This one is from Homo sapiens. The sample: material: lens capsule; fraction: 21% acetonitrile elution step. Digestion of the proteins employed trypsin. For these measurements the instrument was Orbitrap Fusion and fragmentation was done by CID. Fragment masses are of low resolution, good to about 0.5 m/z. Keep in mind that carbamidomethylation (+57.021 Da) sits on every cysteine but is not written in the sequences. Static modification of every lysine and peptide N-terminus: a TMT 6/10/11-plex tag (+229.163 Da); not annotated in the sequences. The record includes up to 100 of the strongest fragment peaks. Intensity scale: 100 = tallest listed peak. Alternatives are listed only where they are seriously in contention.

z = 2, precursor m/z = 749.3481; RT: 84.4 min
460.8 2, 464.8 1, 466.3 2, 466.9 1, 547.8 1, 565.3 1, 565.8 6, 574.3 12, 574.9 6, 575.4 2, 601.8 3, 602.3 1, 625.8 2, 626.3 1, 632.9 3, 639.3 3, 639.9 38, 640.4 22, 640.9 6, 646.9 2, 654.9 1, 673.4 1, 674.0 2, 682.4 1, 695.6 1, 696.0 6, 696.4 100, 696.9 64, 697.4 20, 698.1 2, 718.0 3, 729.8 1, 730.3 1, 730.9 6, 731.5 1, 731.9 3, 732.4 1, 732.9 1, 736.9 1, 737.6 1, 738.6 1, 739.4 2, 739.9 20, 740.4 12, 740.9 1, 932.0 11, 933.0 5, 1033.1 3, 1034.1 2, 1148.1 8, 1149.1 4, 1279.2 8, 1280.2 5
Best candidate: NECLWTDMLS, probability 0.65
Neutral mass: 1496.682 Da
Labelled peaks: y5 at 565.8; b3 at 632.9; b5 at 932.0; b6 at 1033.1; b7 at 1148.1; b8 at 1279.2; a4 at 718.0; parent-H2O(2+) at 739.9; b5+i at 933.0; b6+i at 1034.1; b7+i at 1149.1; b8+i at 1280.2